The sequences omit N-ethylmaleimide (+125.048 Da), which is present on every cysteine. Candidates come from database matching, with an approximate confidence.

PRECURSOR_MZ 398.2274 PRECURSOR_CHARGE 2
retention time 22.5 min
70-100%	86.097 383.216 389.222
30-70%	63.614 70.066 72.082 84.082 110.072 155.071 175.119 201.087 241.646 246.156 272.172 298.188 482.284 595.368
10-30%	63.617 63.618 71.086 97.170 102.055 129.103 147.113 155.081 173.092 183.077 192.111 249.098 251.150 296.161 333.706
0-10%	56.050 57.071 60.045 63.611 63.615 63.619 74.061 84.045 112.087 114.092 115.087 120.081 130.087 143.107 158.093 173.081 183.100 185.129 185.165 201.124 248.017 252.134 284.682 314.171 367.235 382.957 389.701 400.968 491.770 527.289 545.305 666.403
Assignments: 175.119 (y1+), 246.156 (y2+), 383.216 (y3+), 482.284 (y4+), 241.646 (y4++), 595.368 (y5+), 298.188 (y5++), 666.403 (y6+), 333.706 (y6++), 201.087 (b2+), 314.171 (b3+), 158.093 (y1-NH3+), 183.077 (b2-H2O+), 296.161 (b3-H2O+), 102.055 (a1+), 173.092 (a2+), 389.222 (parent-H2O++), 185.129 (internal-AL), 72.082 (imm(V)), 84.045 (imm(E-H2O)), 86.097 (imm(L/I)), 110.072 (imm(H)), 112.087 (imm(R-NH3))
Match: EALVHAR
Match probability: 99%
Formula: C34H58N12O10
Share of listed intensity explained: 62%
Bond coverage: 6 of 6
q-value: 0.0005
Source protein: Gem-associated protein 5 (rig, Q86BY9)
Position in protein: 1138-1144
Taxon: Drosophila melanogaster
Observed mass: 794.440 Da

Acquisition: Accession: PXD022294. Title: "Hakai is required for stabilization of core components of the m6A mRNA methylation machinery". Sampled organism(s): Drosophila melanogaster. Sample details: strain: S2R+; material: cells; genotype: control knockdown (lacZ dsRNA). Digested with trypsin. Which instrument and fragmentation? Q Exactive Plus and HCD.